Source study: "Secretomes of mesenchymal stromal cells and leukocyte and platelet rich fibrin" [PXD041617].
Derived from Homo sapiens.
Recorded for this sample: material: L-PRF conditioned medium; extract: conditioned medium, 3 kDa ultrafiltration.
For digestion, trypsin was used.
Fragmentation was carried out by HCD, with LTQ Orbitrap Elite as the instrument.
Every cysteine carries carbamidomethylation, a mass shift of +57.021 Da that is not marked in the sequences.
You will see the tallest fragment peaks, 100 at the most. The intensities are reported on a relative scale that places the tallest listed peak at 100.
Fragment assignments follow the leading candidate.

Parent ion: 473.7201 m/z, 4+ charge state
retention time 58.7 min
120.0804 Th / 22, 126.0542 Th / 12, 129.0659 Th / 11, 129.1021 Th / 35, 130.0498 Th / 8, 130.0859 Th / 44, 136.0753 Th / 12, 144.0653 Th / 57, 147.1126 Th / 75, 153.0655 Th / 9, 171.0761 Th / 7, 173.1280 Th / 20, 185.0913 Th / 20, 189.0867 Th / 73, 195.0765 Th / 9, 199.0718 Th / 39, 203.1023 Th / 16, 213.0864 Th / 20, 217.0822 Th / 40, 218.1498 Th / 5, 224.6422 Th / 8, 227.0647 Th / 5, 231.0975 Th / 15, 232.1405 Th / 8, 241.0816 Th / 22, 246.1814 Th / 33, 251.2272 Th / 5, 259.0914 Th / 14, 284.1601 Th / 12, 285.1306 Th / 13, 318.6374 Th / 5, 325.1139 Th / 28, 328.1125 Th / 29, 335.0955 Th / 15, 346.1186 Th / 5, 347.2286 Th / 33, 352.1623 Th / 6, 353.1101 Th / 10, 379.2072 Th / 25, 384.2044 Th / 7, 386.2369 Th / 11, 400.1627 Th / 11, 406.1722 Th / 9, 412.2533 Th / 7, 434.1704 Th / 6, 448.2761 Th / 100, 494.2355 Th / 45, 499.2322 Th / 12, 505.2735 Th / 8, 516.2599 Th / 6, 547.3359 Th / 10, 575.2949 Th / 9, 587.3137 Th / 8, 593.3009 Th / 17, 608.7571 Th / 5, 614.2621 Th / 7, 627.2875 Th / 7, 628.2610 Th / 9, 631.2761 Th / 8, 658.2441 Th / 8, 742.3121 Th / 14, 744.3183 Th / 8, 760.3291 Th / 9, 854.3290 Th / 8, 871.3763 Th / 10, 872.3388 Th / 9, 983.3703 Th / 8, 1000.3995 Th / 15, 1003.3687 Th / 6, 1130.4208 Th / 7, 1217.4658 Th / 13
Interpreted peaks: 147.1126 (y1) | 246.1814 (y2) | 347.2286 (y3) | 448.2761 (y4) | 224.6422 (y4++) | 547.3359 (y5) | 587.3137 (y10++) | 516.2599 (y13+++) | 217.0822 (b2) | 346.1186 (b3) | 1003.3687 (b8) | 1217.4658 (b10) | 129.1021 (y1-H2O) | 130.0859 (y1-NH3) | 505.2735 (y9-NH3++) | 199.0718 (b2-H2O) | 328.1125 (b3-H2O) | 189.0867 (a2) | 185.0913 (internal TT-H2O) | 203.1023 (internal TT) | 213.0864 (internal TE-H2O) | 231.0975 (internal TE) | 241.0816 (internal EE-H2O) | 259.0914 (internal EE) | 352.1623 (internal HVD) | 384.2044 (internal FHV) | 400.1627 (internal DFH) | 499.2322 (internal DFHV) | 120.0804 (immonium F)
Rank 1: DTEEEDFHVDQVTTVK
Posterior probability: 0.99
Modifications: none; Error: +1.6 ppm; Intensity explained: 59%; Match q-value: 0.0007; Protein match: Alpha-1-antitrypsin (SERPINA1, P01009); Position in protein: 226-241; Taxon: Homo sapiens; Residues the ladder does not order: D1-T2, E4-D6, F7-H8, V9-D10